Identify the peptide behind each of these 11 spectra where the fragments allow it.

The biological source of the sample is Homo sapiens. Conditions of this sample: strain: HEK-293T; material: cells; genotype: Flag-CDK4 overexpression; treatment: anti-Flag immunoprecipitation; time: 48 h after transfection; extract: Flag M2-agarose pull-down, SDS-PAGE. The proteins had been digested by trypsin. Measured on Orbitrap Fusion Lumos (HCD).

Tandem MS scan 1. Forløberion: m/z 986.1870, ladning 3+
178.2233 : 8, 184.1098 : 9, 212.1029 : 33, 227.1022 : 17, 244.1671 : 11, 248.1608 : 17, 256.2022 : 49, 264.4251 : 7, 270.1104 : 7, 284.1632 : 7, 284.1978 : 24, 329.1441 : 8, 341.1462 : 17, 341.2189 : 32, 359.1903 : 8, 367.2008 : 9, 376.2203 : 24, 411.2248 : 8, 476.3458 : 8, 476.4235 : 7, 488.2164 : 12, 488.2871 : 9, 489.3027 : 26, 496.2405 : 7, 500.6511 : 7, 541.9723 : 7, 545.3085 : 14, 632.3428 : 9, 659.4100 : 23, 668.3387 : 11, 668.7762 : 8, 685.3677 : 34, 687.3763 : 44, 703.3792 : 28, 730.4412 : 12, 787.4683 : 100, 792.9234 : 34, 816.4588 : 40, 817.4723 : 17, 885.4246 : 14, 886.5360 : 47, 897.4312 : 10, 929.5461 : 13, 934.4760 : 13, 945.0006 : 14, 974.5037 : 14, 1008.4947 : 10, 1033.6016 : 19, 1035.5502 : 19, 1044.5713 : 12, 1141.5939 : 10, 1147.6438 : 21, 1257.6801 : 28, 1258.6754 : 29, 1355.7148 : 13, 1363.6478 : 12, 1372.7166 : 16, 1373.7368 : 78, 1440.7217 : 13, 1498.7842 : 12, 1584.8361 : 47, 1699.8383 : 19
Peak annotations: 248.1608 -> y2 +TK, 376.2203 -> y3 +Q, 489.3027 -> y4 +I, 659.4100 -> y6 +GI, 730.4412 -> y7 +A, 787.4683 -> y8 +G, 886.5360 -> y9 +V, 1033.6016 -> y10 +F, 1147.6438 -> y11 +N, 1373.7368 -> y13 +PE, 687.3763 -> y13^2+, 1584.8361 -> y15 +PN, 792.9234 -> y15^2+, 284.1978 -> b2 +[Carbamidomethyl]-LL, 341.2189 -> b3 +G, 488.2871 -> b4 +F, 545.3085 -> b5 +G, 632.3428 -> b6 +S, 703.3792 -> b7 +A, 816.4588 -> b8 +L, 929.5461 -> b9 +L, 1044.5713 -> b10 +D, 1257.6801 -> b12 +NV, 1372.7166 -> b13 +D, 359.1903 -> y3-NH3, 1258.6754 -> y12-H2O, 685.3677 -> b7-H2O, 1141.5939 -> b11-NH3, 256.2022 -> a2, 184.1098 -> int. PN-CO, 212.1029 -> int. PN, 227.1022 -> int. PE, 329.1441 -> int. DNV, 341.1462 -> int. NPE, 488.2164 -> int. PENF
Match: [Carbamidomethyl]-LLGFGSALLDNVDPNPENFVGAGIIQTK
Confidence: 0.70

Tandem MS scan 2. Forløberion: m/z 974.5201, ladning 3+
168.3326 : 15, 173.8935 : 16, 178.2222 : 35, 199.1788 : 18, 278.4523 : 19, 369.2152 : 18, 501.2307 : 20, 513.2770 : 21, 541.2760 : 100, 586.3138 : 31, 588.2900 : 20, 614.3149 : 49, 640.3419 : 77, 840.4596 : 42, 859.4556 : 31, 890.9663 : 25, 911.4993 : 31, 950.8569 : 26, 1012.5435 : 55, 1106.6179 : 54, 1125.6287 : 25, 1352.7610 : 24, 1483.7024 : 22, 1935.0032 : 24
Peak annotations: 541.2760 -> y5, 640.3419 -> y6 +V, 840.4596 -> y8 +TV, 911.4993 -> y9 +A, 1012.5435 -> y10 +T, 1125.6287 -> y11 +L, 501.2307 -> b6, 614.3149 -> b7 +I
Match: VGSAADIPINISETDLSLLTATVVPPS[Formyl]GR
Confidence: 0.35

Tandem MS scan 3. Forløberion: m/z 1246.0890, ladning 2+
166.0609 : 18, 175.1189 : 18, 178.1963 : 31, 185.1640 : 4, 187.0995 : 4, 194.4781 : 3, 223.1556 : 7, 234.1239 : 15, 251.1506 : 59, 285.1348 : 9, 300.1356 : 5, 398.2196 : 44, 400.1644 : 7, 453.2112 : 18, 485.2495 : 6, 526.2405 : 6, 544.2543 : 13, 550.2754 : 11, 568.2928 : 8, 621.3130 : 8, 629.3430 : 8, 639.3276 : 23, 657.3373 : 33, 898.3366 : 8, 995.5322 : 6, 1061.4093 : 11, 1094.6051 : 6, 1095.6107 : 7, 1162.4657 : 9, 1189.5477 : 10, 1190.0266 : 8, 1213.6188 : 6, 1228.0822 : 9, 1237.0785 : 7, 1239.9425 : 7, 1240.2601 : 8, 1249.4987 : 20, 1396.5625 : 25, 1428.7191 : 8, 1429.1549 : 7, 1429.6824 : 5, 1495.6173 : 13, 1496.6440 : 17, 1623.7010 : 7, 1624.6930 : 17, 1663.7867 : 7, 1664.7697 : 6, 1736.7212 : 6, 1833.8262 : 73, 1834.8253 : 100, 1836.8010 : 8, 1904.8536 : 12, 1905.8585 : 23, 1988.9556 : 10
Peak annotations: 175.1189 -> y1 +R, 453.2112 -> y3 +YD, 1061.4093 -> y8, 1162.4657 -> y9 +T, 1249.4987 -> y10 +S, 1396.5625 -> y11 +F, 1495.6173 -> y12 +V, 1623.7010 -> y13 +Q, 1833.8262 -> y15 +PI, 1904.8536 -> y16 +A, 251.1506 -> b2 +IH, 398.2196 -> b3 +F, 485.2495 -> b4 +S, 657.3373 -> b6 +TA, 995.5322 -> b9 +PIQ, 1094.6051 -> b10 +V, 568.2928 -> b5-H2O, 639.3276 -> b6-H2O, 223.1556 -> a2, 629.3430 -> a6, 1237.0785 -> prec-NH3^2+, 285.1348 -> int. HF, 1095.6107 -> b10 isotope, 1624.6930 -> y13 isotope, 1834.8253 -> y15 isotope, 1905.8585 -> y16 isotope
Match: IHFSTAPIQVFSTYSNEDYDR at M+1
Confidence: 0.99
Chemical formula: C112H160N28O37 | From protein: Neurabin-2 (PPP1R9B, Q96SB3)

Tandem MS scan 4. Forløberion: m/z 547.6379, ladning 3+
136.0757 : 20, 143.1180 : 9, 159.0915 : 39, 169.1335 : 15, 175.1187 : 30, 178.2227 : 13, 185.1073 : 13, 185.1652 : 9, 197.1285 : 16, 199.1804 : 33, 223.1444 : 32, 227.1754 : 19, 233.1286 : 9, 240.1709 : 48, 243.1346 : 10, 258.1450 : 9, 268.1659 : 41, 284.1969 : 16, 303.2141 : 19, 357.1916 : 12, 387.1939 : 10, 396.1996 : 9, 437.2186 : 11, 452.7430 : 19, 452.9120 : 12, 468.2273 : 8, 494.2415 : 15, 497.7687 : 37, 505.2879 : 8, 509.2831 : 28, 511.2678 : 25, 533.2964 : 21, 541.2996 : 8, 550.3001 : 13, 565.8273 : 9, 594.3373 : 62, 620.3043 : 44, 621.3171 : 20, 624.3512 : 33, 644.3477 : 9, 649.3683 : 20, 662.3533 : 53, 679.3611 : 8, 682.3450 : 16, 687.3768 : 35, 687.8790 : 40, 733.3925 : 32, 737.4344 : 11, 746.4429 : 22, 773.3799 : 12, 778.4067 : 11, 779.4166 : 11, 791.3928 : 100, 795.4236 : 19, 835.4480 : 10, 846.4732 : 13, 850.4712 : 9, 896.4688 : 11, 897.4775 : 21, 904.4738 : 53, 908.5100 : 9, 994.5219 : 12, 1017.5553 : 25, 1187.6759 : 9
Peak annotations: 175.1187 -> y1 +R, 303.2141 -> y2 +K, 662.3533 -> y5 +ETE, 791.3928 -> y6 +E, 396.1996 -> y6^2+, 904.4738 -> y7 +I, 452.7430 -> y7^2+, 1017.5553 -> y8 +L, 509.2831 -> y8^2+, 565.8273 -> y9^2+ +L, 1187.6759 -> y10 +G, 594.3373 -> y10^2+, 687.3768 -> y11^2+ +W, 268.1659 -> b2 +[Delta:H(2)C(2)]-QL, 511.2678 -> b4 +WG, 624.3512 -> b5 +L, 737.4344 -> b6 +L, 773.3799 -> y6-H2O, 387.1939 -> y6-H2O^2+, 437.2186 -> b3-NH3, 494.2415 -> b4-NH3, 240.1709 -> a2, 199.1804 -> int. LL-CO, 227.1754 -> int. LL, 243.1346 -> int. IE, 258.1450 -> int. EK, 284.1969 -> int. GLL, 357.1916 -> int. LWG, 159.0915 -> Imm-W, 687.8790 -> y11^2+ isotope
Match: [Delta:H(2)C(2)]-QLWGLLIEETEKR
Confidence: 0.85
Precursor error: -0.9 ppm | From protein: Spectrin beta chain, non-erythrocytic 1 (SPTBN1, Q01082)

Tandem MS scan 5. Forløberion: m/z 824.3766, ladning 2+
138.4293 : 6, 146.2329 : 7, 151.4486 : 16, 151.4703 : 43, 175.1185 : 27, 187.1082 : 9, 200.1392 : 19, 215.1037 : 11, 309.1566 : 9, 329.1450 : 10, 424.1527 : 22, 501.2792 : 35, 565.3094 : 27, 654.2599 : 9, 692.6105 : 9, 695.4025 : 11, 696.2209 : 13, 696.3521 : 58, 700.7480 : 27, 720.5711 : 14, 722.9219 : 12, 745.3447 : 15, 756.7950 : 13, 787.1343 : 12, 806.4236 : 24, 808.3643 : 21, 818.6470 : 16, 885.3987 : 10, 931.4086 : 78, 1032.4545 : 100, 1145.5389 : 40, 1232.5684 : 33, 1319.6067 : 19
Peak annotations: 175.1185 -> y1 +R, 501.2792 -> y4 +PQT, 745.3447 -> y6 +S[Formyl]E, 931.4086 -> y8 +GE, 1032.4545 -> y9 +T, 1145.5389 -> y10 +L, 1232.5684 -> y11 +S, 1319.6067 -> y12 +S, 215.1037 -> b2 +VD, 329.1450 -> b3 +N, 885.3987 -> b9-H2O, 187.1082 -> a2
Match: VDNSSLTGES[Formyl]EPQTR
Confidence: 0.85
Chemical formula: C65H106N20O30 | Precursor error: +0.2 ppm

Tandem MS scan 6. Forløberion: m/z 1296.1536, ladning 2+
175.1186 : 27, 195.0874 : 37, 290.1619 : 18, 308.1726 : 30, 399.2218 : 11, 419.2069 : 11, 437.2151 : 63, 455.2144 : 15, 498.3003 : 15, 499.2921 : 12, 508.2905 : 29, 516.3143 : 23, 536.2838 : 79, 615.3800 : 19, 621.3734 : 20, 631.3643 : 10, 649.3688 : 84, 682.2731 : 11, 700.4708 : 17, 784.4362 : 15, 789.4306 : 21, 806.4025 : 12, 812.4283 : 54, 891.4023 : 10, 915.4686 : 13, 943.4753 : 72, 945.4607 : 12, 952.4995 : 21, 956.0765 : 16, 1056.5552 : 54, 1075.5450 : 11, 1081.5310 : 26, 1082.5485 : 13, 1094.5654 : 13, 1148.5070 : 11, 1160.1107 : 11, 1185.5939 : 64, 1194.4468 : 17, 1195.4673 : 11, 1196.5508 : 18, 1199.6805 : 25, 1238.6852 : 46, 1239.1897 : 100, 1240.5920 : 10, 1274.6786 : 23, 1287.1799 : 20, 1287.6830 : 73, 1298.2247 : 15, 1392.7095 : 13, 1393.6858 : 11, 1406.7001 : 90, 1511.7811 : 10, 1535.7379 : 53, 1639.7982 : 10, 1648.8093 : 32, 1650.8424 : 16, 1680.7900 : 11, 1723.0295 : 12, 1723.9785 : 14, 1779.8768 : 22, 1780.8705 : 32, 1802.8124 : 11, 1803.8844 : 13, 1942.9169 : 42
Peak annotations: 516.3143 -> y4, 615.3800 -> y5 +V, 789.4306 -> y6 +C[Propionamide], 952.4995 -> y7 +Y, 1081.5310 -> y8 +E, 1196.5508 -> y9 +D, 1406.7001 -> y11 +PI, 1535.7379 -> y12 +E, 1648.8093 -> y13 +I, 1779.8768 -> y14 +M, 1942.9169 -> y15 +Y, 195.0874 -> b2 +HG, 308.1726 -> b3 +L, 437.2151 -> b4 +E, 536.2838 -> b5 +V, 649.3688 -> b6 +I, 812.4283 -> b7 +Y, 943.4753 -> b8 +M, 1056.5552 -> b9 +I, 1185.5939 -> b10 +E, 1639.7982 -> b14, 498.3003 -> y4-H2O, 499.2921 -> y4-NH3, 290.1619 -> b3-H2O, 419.2069 -> b4-H2O, 631.3643 -> b6-H2O, 508.2905 -> a5, 621.3734 -> a6, 784.4362 -> a7, 399.2218 -> int. GLEV, 455.2144 -> int. EPID, 1780.8705 -> y14 isotope
Match: HGLEVIYMIEPIDEYC[Propionamide]VQQLK
Confidence: 0.90
Chemical formula: C117H183N27O35S2 | Precursor error: +4.4 ppm | From protein: Heat shock protein HSP 90-alpha (HSP90AA1, P07900)

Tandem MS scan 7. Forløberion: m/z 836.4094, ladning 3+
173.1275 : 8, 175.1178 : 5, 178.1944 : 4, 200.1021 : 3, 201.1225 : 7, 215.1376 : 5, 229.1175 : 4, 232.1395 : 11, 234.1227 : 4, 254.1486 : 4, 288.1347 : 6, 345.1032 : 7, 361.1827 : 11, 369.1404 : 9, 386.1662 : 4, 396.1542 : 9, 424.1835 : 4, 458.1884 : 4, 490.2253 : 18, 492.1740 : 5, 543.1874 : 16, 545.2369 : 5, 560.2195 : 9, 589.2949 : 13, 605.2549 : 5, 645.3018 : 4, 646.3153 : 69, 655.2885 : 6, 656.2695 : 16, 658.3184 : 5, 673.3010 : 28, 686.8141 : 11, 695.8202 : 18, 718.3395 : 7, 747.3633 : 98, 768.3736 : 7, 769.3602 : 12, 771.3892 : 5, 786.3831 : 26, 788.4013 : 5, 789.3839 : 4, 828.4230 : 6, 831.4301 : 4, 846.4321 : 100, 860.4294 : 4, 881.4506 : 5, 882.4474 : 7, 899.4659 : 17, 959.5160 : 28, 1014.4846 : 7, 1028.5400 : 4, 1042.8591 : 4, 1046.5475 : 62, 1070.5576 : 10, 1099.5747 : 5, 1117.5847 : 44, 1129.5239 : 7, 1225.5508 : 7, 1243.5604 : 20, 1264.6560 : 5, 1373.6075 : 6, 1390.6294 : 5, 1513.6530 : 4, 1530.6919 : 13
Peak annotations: no assignments
Match: none found

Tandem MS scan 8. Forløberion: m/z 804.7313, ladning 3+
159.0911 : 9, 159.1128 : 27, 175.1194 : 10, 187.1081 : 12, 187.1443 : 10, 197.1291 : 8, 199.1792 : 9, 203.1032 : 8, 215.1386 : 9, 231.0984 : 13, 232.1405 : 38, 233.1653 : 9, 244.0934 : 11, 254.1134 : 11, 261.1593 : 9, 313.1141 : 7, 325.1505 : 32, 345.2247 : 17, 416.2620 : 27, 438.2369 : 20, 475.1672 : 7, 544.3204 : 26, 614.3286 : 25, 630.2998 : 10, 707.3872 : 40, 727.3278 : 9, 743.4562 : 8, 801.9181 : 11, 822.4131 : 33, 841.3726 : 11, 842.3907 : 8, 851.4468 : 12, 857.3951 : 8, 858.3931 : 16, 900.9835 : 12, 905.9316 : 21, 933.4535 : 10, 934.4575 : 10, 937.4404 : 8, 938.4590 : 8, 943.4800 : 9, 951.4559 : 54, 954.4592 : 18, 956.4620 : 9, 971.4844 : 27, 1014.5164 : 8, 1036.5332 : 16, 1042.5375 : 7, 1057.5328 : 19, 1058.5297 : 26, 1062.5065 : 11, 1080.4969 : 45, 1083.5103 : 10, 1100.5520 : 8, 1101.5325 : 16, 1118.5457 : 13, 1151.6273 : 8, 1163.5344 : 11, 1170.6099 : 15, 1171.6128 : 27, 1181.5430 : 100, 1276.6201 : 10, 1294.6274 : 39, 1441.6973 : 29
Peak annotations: no assignments
Match: no peptide assigned

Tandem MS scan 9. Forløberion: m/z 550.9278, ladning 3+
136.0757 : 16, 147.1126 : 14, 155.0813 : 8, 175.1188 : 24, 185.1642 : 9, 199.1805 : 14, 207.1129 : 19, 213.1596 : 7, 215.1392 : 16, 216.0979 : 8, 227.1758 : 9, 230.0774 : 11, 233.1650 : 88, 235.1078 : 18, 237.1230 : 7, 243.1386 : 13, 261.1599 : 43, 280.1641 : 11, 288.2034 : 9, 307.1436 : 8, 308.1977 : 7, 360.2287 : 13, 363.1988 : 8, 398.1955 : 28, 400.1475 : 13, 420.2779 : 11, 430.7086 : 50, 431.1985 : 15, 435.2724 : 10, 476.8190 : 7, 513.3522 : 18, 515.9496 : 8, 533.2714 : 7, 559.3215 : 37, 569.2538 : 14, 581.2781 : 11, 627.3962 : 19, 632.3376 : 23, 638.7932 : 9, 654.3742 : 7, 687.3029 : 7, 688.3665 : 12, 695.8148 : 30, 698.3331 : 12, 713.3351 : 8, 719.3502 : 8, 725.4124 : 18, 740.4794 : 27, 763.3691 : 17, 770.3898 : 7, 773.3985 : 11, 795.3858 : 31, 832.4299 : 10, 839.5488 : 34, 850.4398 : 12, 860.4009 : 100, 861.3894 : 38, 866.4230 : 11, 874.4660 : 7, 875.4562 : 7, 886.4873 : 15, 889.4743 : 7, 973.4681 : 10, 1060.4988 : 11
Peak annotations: 175.1188 -> y1 +R, 569.2538 -> y4 +SC[Carbamidomethyl]F, 973.4681 -> y7 +LPH[Carbamidomethyl], 1060.4988 -> y8 +S, 581.2781 -> y9^2+ +T, 638.7932 -> y10^2+ +D, 695.8148 -> y11^2+ +N, 261.1599 -> b2 +FL, 687.3029 -> y11-NH3^2+, 233.1650 -> a2
Match: FLNDTSLPH[Carbamidomethyl]SC[Carbamidomethyl]FR
Confidence: 0.70

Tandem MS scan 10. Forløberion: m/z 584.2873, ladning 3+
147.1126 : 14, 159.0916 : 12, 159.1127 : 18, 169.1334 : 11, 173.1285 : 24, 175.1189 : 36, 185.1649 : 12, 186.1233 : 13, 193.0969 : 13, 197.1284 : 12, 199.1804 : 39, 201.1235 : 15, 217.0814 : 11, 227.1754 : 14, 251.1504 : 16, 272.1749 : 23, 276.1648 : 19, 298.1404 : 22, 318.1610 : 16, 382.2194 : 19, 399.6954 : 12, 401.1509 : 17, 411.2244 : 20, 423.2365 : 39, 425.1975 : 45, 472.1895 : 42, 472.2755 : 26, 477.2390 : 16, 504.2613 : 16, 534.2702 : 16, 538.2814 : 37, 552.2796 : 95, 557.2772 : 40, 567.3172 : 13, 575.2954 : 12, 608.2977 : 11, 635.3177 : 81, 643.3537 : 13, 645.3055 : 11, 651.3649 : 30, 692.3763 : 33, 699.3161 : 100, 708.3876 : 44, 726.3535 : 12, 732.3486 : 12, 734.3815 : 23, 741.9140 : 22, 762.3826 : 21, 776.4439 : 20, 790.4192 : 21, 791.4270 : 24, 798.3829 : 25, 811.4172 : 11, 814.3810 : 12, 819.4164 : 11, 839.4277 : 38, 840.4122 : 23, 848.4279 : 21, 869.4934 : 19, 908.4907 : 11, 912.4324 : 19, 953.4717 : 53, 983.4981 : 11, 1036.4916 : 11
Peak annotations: 175.1189 -> y1 +R, 276.1648 -> y2 +T, 423.2365 -> y3 +F, 552.2796 -> y4 +E, 699.3161 -> y5 +M[Oxidation], 798.3829 -> y6 +V, 399.6954 -> y6^2+, 912.4324 -> y7 +N, 425.1975 -> b3 +LC[Propionamide]H, 538.2814 -> b4 +L, 651.3649 -> b5 +L, 708.3876 -> b6 +G, 839.4277 -> b7 +M, 953.4717 -> b8 +N, 477.2390 -> b8^2+, 534.2702 -> y4-H2O, 635.3177 -> y5-CH4SO, 734.3815 -> y6-CH4SO, 848.4279 -> y7-CH4SO, 1036.4916 -> y9-CH4SO, 199.1804 -> int. LL-CO, 227.1754 -> int. LL, 251.1504 -> int. HL
Match: LC[Propionamide]HLLGMNVM[Oxidation]EFTR
Confidence: 0.70

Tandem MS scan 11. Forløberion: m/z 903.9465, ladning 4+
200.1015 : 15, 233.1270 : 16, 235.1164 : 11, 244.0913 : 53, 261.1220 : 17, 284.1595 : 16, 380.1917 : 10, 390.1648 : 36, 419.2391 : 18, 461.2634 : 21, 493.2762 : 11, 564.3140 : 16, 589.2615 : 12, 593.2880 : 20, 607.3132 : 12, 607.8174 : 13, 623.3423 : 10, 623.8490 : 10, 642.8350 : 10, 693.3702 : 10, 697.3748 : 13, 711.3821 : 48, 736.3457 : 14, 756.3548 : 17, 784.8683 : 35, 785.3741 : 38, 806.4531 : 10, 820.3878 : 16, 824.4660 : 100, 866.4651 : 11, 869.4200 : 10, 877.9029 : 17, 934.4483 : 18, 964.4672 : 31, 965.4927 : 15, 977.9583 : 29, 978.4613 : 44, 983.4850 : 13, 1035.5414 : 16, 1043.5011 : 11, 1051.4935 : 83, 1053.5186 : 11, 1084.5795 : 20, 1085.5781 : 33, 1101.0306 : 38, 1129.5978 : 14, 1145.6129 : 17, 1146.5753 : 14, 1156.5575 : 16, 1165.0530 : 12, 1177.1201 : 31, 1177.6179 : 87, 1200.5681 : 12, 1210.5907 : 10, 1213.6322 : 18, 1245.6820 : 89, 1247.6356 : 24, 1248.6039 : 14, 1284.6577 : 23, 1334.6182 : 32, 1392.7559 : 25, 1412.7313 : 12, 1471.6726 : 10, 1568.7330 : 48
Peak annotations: 419.2391 -> y3 +PFR, 593.2880 -> y4 +C[Propionamide], 756.3548 -> y5 +Y, 869.4200 -> y6 +L, 983.4850 -> y7 +N, 1334.6182 -> y10 +STY, 1471.6726 -> y11 +H, 736.3457 -> y11^2+, 1568.7330 -> y12 +P, 784.8683 -> y12^2+, 820.3878 -> y13^2+ +A, 877.9029 -> y14^2+ +D, 934.4483 -> y15^2+ +L, 977.9583 -> y16^2+ +S, 1051.4935 -> y17^2+ +F, 1101.0306 -> y18^2+ +V, 1165.0530 -> y19^2+ +Q, 1200.5681 -> y20^2+ +A, 380.1917 -> b3 +EIH, 493.2762 -> b4 +L, 564.3140 -> b5 +A, 711.3821 -> b6 +F, 824.4660 -> b7 +L, 461.2634 -> b8^2+ +P, 1084.5795 -> b9 +Y, 1213.6322 -> b10 +E, 607.3132 -> b10^2+, 1284.6577 -> b11 +A, 642.8350 -> b11^2+, 1412.7313 -> b12 +Q, 1156.5575 -> y19-NH3^2+, 693.3702 -> b6-H2O, 806.4531 -> b7-H2O, 200.1015 -> int. AQ, 233.1270 -> int. PY-CO, 261.1220 -> int. PY, 390.1648 -> int. PYE, 589.2615 -> int. PYEAQ, 607.8174 -> b10^2+ isotope, 785.3741 -> y12^2+ isotope, 978.4613 -> y16^2+ isotope
Match: EIHLAFLPYEAQVFSLDAPHSTYNLYC[Propionamide]PFR
Confidence: 0.90
Chemical formula: C170H242N40O46S | Precursor error: +0.6 ppm | From protein: Syntaxin-binding protein 2 (STXBP2, Q15833)